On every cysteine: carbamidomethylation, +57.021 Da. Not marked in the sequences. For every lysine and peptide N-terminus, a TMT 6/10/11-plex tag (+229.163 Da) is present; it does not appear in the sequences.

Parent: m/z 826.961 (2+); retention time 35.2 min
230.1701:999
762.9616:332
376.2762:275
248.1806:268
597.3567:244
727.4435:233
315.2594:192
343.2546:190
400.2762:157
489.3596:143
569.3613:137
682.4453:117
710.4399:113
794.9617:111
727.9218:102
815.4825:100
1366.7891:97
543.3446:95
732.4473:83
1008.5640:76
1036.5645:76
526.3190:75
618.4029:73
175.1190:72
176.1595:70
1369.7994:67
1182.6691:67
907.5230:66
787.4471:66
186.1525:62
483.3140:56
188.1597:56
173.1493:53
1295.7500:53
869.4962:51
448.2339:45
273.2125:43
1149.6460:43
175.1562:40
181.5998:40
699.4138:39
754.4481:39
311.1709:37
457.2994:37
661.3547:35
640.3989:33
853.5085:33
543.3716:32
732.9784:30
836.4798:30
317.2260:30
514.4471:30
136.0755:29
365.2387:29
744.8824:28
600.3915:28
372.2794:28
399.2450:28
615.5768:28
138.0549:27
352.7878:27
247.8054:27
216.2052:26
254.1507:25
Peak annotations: 376.28 = y1; 489.36 = y2; 618.40 = y3; 732.45 = y4; 343.25 = b1; 400.28 = b2; 661.35 = b4; 600.39 = y3-H2O; 815.48 = y5-CH4SO; 483.31 = b3-CH4SO; 597.36 = b4-CH4SO; 710.44 = b5-CH4SO; 315.26 = a1; 372.28 = a2; 794.96 = precursor-CH4SO^2+; 230.17 = whole tag
Peptide call: LGM[Oxidation]NLM[Oxidation]NELK (high, 99%)
Calculated monoisotopic mass: 1651.9043 Da | From protein: TPD52 like 1 (Tpd52l1, A0A8I6G8U7) | Location: 71-80 | Taxon: Rattus norvegicus | Measured neutral mass: 1651.907 Da | Residues whose order the peaks leave open: M3-N4, L5-M6

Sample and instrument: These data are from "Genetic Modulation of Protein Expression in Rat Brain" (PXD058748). Species: Rattus norvegicus. Sample details: material: whole brain. Protein digestion was performed with trypsin. Instrument: Orbitrap Fusion (fragmentation by HCD).